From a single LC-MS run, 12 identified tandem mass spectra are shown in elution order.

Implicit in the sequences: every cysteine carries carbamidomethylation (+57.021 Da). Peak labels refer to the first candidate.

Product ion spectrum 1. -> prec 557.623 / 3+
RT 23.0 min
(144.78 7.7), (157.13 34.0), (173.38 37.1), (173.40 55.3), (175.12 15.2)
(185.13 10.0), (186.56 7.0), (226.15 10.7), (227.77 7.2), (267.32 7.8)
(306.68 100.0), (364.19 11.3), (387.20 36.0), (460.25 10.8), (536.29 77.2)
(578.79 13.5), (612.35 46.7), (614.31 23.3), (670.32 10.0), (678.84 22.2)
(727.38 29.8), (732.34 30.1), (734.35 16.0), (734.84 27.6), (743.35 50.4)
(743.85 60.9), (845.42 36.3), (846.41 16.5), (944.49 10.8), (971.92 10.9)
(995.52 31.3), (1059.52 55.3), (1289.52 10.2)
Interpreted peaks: 175.12 [y1] | 226.15 [PK internal] | 306.68 [y5^2] | 364.19 [y6^2] | 387.20 [y3] | 536.29 [prec-CH4SO^3] | 578.79 [b10^2] | 612.35 [y5] | 727.38 [y6] | 732.34 [b6] | 845.42 [b7] | 944.49 [b8] | 995.52 [b9-CH4SO] | 1059.52 [b9]
Possible identities: {"RM[Oxidation]IEEGLVDPKPDR": "99%"}

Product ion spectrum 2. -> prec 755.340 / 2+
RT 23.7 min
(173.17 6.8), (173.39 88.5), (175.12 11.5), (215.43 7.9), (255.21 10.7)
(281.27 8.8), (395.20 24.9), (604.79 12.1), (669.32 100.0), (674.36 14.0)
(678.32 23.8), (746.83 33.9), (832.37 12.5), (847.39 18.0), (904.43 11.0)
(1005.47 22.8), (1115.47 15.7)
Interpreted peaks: 175.12 [y1] | 395.20 [y3] | 604.79 [y10^2] | 669.32 [y11^2] | 678.32 [y6] | 904.43 [y8-NH3] | 1005.47 [y9-NH3] | 1115.47 [b10]
Possible identities: {"GDEWTSRPGEGYR": "90%"}

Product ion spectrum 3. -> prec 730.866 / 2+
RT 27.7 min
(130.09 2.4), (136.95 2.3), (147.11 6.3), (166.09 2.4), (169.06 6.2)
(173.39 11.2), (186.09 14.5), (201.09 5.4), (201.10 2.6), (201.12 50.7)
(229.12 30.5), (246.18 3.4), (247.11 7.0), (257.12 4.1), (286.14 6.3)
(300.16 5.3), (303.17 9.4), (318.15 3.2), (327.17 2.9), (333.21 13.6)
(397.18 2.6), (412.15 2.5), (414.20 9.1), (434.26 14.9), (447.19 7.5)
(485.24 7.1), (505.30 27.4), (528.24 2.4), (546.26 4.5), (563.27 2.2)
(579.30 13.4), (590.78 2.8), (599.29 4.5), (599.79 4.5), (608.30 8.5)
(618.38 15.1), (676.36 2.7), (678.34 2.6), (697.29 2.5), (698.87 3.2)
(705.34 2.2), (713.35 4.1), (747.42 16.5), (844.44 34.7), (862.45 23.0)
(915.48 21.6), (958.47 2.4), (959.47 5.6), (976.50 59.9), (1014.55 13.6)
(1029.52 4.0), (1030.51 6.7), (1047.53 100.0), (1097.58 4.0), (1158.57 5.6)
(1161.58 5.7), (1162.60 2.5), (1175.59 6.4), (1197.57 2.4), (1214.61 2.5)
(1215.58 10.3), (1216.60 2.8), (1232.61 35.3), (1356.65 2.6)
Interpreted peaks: 130.09 [y1-NH3] | 147.11 [y1] | 186.09 [GQ internal] | 201.12 [a2] | 229.12 [b2] | 246.18 [y2] | 257.12 [GQA internal] | 286.14 [b3] | 333.21 [y3] | 397.18 [b4-NH3] | 414.20 [b4] | 434.26 [y4] | 485.24 [b5] | 505.30 [y5] | 579.30 [y11-H2O^2] | 608.30 [y12-NH3^2] | 618.38 [y6] | 697.29 [b7-NH3] | 747.42 [y7] | 844.44 [y8-H2O] | 862.45 [y8] | 959.47 [y9-NH3] | 976.50 [y9] | 1029.52 [y10-H2O] | 1030.51 [y10-NH3] | 1047.53 [y10] | 1158.57 [y11-NH3] | 1175.59 [y11] | 1214.61 [y12-H2O] | 1215.58 [y12-NH3] | 1232.61 [y12]
Possible identities: {"DLGQANDEIATSVK": "99%"}

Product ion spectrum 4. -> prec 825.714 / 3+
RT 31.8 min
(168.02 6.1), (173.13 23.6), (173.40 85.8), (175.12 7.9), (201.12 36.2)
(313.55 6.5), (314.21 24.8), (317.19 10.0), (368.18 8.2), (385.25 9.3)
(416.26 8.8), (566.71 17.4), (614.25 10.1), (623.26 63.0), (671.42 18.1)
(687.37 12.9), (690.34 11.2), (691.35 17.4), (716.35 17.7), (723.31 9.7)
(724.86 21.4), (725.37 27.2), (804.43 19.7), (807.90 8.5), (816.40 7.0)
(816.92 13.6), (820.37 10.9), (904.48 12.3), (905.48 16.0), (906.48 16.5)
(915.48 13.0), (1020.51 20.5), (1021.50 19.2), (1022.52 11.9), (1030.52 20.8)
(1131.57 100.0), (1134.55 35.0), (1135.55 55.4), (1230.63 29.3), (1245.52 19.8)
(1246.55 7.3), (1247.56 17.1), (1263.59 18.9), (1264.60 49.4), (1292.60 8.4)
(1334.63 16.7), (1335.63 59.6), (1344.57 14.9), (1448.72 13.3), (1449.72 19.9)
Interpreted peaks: 175.12 [y1] | 314.21 [LVT internal] | 317.19 [y3] | 416.26 [y4] | 566.71 [b11^2] | 614.25 [b12-H2O^2] | 623.26 [b12^2] | 671.42 [y7] | 723.31 [b14^2] | 915.48 [y9] | 1030.52 [y10] | 1131.57 [y11] | 1230.63 [y12] | 1245.52 [b12] | 1344.57 [b13]
Possible identities: {"M[Oxidation]HASVSGCGDNLVTDDEAAIVAAR": "90%"}

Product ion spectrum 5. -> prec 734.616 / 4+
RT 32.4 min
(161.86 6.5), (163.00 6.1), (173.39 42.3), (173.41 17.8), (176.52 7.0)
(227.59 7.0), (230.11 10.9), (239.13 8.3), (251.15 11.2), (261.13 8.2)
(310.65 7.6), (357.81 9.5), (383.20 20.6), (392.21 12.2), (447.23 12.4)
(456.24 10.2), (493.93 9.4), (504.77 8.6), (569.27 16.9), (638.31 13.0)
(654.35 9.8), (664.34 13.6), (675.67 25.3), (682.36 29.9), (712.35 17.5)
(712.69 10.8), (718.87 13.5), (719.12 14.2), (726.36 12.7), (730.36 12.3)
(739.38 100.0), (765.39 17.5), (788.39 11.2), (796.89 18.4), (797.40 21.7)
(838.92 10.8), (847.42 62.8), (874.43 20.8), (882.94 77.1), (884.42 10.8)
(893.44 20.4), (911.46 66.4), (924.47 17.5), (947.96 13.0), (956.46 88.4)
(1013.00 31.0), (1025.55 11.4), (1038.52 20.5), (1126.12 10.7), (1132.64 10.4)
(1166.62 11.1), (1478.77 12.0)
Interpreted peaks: 230.11 [TQ internal] | 251.15 [b2] | 261.13 [IM[Oxidation] internal] | 383.20 [b8-H2O^2] | 392.21 [b8^2] | 447.23 [b9-H2O^2] | 456.24 [b9^2] | 569.27 [b6] | 664.34 [b7-H2O] | 675.67 [y18^3] | 682.36 [b7] | 730.36 [prec-NH3^4] | 739.38 [y13^2] | 765.39 [b8-H2O] | 796.89 [y14^2] | 797.40 [y14^2 iso1] | 838.92 [y15-NH3^2] | 847.42 [y15^2] | 874.43 [y16-NH3^2] | 882.94 [y16^2] | 884.42 [y8-NH3] | 893.44 [b9-H2O] | 911.46 [b9] | 947.96 [y17-NH3^2] | 956.46 [y17^2] | 1013.00 [y18^2] | 1038.52 [y9]
Possible identities: {"IHSSGSITQIM[Oxidation]ATDPTLQHLLSSGHCK": "90%"}

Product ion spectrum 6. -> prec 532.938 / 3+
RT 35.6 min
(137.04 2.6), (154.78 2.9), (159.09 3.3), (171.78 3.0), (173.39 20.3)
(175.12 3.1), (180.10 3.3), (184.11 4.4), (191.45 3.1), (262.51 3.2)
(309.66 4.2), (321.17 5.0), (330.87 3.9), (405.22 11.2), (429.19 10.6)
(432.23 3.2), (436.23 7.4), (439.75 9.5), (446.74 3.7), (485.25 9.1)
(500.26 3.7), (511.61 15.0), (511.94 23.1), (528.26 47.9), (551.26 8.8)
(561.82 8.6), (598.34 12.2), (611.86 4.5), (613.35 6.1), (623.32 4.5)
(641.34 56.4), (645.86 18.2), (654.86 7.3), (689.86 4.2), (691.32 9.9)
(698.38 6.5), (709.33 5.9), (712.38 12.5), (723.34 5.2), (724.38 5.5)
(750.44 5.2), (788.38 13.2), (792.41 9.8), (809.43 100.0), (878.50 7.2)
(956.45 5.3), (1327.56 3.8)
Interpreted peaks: 175.12 [y1] | 321.17 [b6^2] | 405.22 [y6^2] | 429.19 [b4] | 485.25 [y3] | 511.61 [prec-CH4SO^3] | 511.94 [prec-CH4SO^3 iso1] | 528.26 [b5] | 598.34 [y4] | 613.35 [a6] | 641.34 [b6] | 712.38 [y5] | 724.38 [b7-CH4SO] | 788.38 [b7] | 792.41 [y6-NH3] | 809.43 [y6]
Possible identities: {"HGYAVLM[Oxidation]PNLYFR": "99%"}

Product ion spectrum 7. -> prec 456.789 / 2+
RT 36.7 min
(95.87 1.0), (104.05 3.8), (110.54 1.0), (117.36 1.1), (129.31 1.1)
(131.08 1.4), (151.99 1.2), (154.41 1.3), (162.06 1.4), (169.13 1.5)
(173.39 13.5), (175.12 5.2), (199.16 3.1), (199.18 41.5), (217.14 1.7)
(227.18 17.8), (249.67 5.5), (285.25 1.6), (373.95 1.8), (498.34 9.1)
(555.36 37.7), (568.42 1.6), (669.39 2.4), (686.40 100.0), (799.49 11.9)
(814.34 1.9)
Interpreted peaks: 104.05 [Imm-M] | 175.12 [y1] | 199.18 [a2] | 227.18 [b2] | 249.67 [y4^2] | 498.34 [y4] | 555.36 [y5] | 686.40 [y6] | 799.49 [y7]
Possible identities: {"LLMGPLIR": "99%"}

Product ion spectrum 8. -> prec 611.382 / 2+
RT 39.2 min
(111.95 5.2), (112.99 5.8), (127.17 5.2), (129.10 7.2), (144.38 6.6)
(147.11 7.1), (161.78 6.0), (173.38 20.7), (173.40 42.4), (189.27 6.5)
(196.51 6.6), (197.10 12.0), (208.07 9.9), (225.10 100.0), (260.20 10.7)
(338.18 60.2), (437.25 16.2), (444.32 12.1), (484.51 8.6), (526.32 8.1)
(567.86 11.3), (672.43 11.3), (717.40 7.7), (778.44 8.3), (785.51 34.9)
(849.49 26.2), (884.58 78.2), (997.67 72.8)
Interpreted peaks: 129.10 [y1-H2O] | 147.11 [y1] | 197.10 [a2] | 225.10 [b2] | 260.20 [y2] | 338.18 [b3] | 437.25 [b4] | 444.32 [y4] | 567.86 [y10^2] | 672.43 [y6] | 778.44 [b7] | 785.51 [y7] | 849.49 [b8] | 884.58 [y8] | 997.67 [y9]
Possible identities: {"SHIVILDALLK": "99%"}

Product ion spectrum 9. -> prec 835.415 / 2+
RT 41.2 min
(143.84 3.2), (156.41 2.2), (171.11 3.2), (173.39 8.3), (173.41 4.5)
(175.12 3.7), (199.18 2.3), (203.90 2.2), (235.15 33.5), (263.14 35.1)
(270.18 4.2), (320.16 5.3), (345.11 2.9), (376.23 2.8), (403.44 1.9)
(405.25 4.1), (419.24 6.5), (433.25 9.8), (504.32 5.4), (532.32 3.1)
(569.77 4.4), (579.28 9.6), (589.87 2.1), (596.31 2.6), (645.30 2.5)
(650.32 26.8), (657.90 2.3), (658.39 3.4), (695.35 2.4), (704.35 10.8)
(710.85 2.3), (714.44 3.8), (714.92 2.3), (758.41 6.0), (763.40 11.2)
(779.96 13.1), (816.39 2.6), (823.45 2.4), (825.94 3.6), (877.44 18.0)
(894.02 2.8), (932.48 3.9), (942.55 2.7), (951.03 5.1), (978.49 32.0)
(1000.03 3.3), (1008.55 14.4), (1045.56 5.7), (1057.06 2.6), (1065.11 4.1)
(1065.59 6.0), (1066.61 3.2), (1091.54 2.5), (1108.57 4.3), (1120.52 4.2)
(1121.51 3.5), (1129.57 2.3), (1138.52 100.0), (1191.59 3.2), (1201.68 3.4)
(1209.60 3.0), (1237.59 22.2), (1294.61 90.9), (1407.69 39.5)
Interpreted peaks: 171.11 [IG internal] | 175.12 [y1] | 235.15 [a2] | 263.14 [b2] | 270.18 [VIG internal] | 376.23 [b3] | 405.25 [a4] | 419.24 [y3] | 433.25 [b4] | 504.32 [a5] | 532.32 [b5] | 569.77 [y9^2] | 579.28 [y4] | 650.32 [y5] | 695.35 [y12-H2O^2] | 704.35 [y12^2] | 763.40 [y6] | 877.44 [y7] | 978.49 [y8] | 1120.52 [y9-H2O] | 1138.52 [y9] | 1237.59 [y10] | 1294.61 [y11] | 1407.69 [y12]
Possible identities: {"YVIGVCTNIACMLR": "99%"}

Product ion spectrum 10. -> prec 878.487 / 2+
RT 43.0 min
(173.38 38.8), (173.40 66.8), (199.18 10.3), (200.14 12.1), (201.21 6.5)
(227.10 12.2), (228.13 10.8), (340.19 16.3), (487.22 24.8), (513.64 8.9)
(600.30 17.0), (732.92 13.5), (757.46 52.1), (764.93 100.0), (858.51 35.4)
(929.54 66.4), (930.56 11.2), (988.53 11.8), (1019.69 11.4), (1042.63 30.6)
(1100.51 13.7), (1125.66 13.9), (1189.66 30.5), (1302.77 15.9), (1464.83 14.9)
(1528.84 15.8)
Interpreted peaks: 200.14 [a2] | 227.10 [PE internal] | 228.13 [b2] | 340.19 [LPE internal] | 487.22 [PELM[Oxidation] internal] | 757.46 [y7] | 764.93 [y14^2] | 858.51 [y8] | 929.54 [y9] | 1042.63 [y10] | 1125.66 [y11-CH4SO] | 1189.66 [y11] | 1528.84 [y14]
Possible identities: {"NLPELM[Oxidation]IATPASLLTR": "90%"}

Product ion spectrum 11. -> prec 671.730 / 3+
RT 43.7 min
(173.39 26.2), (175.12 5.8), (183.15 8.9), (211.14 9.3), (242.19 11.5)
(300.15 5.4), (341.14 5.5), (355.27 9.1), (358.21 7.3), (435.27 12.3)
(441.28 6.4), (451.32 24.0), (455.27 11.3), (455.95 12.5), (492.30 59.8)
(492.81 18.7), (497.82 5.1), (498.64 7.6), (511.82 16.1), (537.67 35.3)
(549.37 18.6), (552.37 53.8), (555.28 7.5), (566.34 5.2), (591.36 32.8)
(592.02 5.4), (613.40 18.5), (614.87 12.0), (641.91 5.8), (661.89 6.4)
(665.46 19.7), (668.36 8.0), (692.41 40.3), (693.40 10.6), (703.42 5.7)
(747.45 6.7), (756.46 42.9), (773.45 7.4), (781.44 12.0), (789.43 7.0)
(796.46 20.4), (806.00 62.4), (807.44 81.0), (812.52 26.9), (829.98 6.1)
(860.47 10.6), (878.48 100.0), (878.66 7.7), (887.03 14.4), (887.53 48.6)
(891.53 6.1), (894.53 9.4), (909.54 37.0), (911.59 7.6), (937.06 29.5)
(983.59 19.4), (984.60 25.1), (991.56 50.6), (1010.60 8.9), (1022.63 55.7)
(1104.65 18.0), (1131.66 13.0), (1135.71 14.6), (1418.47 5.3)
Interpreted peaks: 175.12 [y1] | 183.15 [LP-CO internal] | 211.14 [LP internal] | 242.19 [b2] | 300.15 [LAD internal] | 341.14 [PGGE internal] | 355.27 [b3] | 435.27 [y3] | 455.27 [b9^2] | 492.30 [y4] | 511.82 [b10^2] | 555.28 [PGGETI internal] | 591.36 [y5] | 692.41 [y6] | 781.44 [y15^2] | 789.43 [y7-H2O] | 796.46 [b8] | 807.44 [y7] | 860.47 [y8-H2O] | 878.48 [y8] | 891.53 [b9-H2O] | 909.54 [b9] | 991.56 [y9] | 1022.63 [b10] | 1104.65 [y10] | 1135.71 [b11]
Possible identities: {"LKLPGGETILLADTVGFIR": "99%"}

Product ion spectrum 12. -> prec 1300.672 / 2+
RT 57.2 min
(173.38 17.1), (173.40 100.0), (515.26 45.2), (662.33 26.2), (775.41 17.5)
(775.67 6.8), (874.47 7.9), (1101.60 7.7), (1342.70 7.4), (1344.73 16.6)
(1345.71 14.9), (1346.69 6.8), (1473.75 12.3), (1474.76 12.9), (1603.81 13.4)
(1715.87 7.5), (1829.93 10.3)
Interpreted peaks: 515.26 [y5] | 662.33 [y6] | 775.41 [y7] | 874.47 [y8] | 1101.60 [y10] | 1344.73 [y12] | 1473.75 [y13] | 1474.76 [y13 iso1] | 1715.87 [y15]
Possible identities: {"ASAELATQLLEEGWNLVLFPEGGR": "90%"}

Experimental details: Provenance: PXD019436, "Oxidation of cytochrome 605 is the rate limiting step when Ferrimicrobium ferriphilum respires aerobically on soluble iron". The sample is from Ferrimicrobium acidiphilum DSM 19497. Conditions of this sample: run type: fraction series; strain: DSM 19497; material: cells; fraction: basic reverse phase fraction 04. The peptides come from proteins digested with trypsin. Instrument = Orbitrap Fusion; fragmentation = HCD.